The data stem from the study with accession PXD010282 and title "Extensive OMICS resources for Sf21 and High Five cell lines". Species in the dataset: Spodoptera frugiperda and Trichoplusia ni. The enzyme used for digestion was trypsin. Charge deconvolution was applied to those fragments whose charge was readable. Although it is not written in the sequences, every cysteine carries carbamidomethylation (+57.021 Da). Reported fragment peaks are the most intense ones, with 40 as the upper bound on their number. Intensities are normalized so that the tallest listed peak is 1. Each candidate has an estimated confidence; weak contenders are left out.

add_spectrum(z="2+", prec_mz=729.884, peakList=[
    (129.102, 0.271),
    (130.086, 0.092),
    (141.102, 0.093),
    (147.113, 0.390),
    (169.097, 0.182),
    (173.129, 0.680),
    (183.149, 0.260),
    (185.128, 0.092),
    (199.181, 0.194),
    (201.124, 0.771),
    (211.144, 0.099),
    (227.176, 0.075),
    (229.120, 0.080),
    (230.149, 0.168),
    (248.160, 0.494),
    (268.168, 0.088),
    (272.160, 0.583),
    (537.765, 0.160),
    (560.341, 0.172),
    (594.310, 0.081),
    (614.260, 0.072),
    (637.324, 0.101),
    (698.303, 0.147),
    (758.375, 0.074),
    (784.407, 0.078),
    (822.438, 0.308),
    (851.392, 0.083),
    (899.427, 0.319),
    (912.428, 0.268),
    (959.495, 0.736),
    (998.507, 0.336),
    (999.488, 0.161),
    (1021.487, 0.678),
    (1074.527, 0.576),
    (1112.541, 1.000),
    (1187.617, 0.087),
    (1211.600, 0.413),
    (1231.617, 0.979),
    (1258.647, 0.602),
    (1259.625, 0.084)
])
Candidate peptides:
1) SLALDHFDVNVTK (0.99)
Modifications: none
Molecular formula: C65H103N17O21
Calculated monoisotopic mass: 1457.7514 Da
Matched intensity: 71%
Protein match: Actin-related protein 6 (LOC113504154, A0A7E5WMZ7)
Measured neutral mass: 1457.753 Da
Order not shown by the fragments: S1-L2
Ion assignments:
147.113,y1
248.160,y2
560.341,y5
822.438,y7
959.495,y8
1074.527,y9
537.765,y9++
1187.617,y10
594.310,y10++
1258.647,y11
201.124,b2
272.160,b3
637.324,b6
784.407,b7
899.427,b8
998.507,b9
1112.541,b10
1211.600,b11
129.102,y1-H2O
130.086,y1-NH3
230.149,y2-H2O
173.129,a2
185.128,internal LA
229.120,internal LD